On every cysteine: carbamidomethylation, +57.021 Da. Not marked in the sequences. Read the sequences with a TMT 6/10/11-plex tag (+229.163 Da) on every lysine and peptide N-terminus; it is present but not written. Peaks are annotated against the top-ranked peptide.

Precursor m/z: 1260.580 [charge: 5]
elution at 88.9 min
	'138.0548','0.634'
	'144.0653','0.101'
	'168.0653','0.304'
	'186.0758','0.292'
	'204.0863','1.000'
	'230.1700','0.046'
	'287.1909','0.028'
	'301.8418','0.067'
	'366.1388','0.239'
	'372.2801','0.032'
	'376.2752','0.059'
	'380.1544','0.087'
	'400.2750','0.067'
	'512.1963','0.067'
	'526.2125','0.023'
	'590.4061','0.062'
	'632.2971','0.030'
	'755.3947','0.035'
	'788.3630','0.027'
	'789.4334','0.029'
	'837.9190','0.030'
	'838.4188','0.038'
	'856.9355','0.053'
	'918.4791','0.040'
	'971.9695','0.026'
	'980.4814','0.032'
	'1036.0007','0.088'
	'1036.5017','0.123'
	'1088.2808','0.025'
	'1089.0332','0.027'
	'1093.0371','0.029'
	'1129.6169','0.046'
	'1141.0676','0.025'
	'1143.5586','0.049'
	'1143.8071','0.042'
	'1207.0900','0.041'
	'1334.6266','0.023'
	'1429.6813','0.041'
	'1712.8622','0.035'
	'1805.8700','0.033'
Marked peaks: -
Sequence: unknown

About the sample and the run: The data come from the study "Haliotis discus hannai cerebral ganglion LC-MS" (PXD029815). Material from Haliotis discus hannai was analysed. Sample conditions: run type: fraction series; material: cerebral ganglion; time of day: 00:00 (group D) and 12:00 (group L) mixed in TMT set. Digest: trypsin. Mass spectrometer LTQ FT, fragmentation HCD.